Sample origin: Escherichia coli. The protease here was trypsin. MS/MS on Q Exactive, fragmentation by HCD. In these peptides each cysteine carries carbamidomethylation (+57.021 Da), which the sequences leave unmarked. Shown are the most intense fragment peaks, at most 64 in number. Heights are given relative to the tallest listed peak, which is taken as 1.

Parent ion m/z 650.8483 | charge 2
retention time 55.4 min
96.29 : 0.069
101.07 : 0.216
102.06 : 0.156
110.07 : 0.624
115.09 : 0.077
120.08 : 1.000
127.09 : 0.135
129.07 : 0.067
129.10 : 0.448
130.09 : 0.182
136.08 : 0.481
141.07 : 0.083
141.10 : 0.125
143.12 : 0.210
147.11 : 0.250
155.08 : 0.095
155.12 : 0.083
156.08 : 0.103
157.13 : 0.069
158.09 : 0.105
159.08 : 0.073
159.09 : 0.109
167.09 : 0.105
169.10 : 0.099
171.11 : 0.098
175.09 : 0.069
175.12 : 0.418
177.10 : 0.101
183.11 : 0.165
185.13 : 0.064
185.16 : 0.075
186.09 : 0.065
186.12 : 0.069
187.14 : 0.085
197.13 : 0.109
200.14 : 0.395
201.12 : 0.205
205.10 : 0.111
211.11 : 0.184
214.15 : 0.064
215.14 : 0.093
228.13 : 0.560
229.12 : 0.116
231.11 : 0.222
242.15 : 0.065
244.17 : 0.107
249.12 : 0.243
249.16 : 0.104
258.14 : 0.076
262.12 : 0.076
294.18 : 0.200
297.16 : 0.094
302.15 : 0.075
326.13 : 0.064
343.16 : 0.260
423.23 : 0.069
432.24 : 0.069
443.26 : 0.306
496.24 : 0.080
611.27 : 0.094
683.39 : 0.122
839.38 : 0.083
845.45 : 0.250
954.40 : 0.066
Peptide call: NLDLPGFTPAQK
Posterior probability: 0.90
Elemental formula: C59H93N15O18
Monoisotopic mass: 1299.6823 Da
Matched intensity: 41%
Protein match: Guanosine-5'-triphosphate,3'-diphosphate pyrophosphatase (gppA, Q8XAT5)
Observed mass: 1299.682 Da
Order taken from the database: N1-L2, P5-T8, P9-Q11
Peaks accounted for:
96.29 : 0.069 <unknown>
101.07 : 0.216 <Q immonium>
102.06 : 0.156 <unknown>
110.07 : 0.624 <unknown>
115.09 : 0.077 <unknown>
120.08 : 1.000 <F immonium>
127.09 : 0.135 <unknown>
129.07 : 0.067 <unknown>
129.10 : 0.448 <y1-18>
130.09 : 0.182 <y1-17>
136.08 : 0.481 <unknown>
141.07 : 0.083 <unknown>
141.10 : 0.125 <unknown>
143.12 : 0.210 <unknown>
147.11 : 0.250 <y1>
155.08 : 0.095 <unknown>
155.12 : 0.083 <unknown>
156.08 : 0.103 <unknown>
157.13 : 0.069 <unknown>
158.09 : 0.105 <unknown>
159.08 : 0.073 <unknown>
159.09 : 0.109 <unknown>
167.09 : 0.105 <unknown>
169.10 : 0.099 <unknown>
171.11 : 0.098 <unknown>
175.09 : 0.069 <unknown>
175.12 : 0.418 <unknown>
177.10 : 0.101 <unknown>
183.11 : 0.165 <unknown>
185.13 : 0.064 <unknown>
185.16 : 0.075 <unknown>
186.09 : 0.065 <unknown>
186.12 : 0.069 <unknown>
187.14 : 0.085 <unknown>
197.13 : 0.109 <unknown>
200.14 : 0.395 <a2>
201.12 : 0.205 <unknown>
205.10 : 0.111 <unknown>
211.11 : 0.184 <b2-17>
214.15 : 0.064 <unknown>
215.14 : 0.093 <unknown>
228.13 : 0.560 <b2>
229.12 : 0.116 <unknown>
231.11 : 0.222 <unknown>
242.15 : 0.065 <unknown>
244.17 : 0.107 <unknown>
249.12 : 0.243 <unknown>
249.16 : 0.104 <unknown>
258.14 : 0.076 <y2-17>
262.12 : 0.076 <unknown>
294.18 : 0.200 <unknown>
297.16 : 0.094 <PAQ internal>
302.15 : 0.075 <PGF internal>
326.13 : 0.064 <b3-17>
343.16 : 0.260 <b3>
423.23 : 0.069 <y8^2>
432.24 : 0.069 <unknown>
443.26 : 0.306 <y4>
496.24 : 0.080 <unknown>
611.27 : 0.094 <unknown>
683.39 : 0.122 <unknown>
839.38 : 0.083 <unknown>
845.45 : 0.250 <y8>
954.40 : 0.066 <unknown>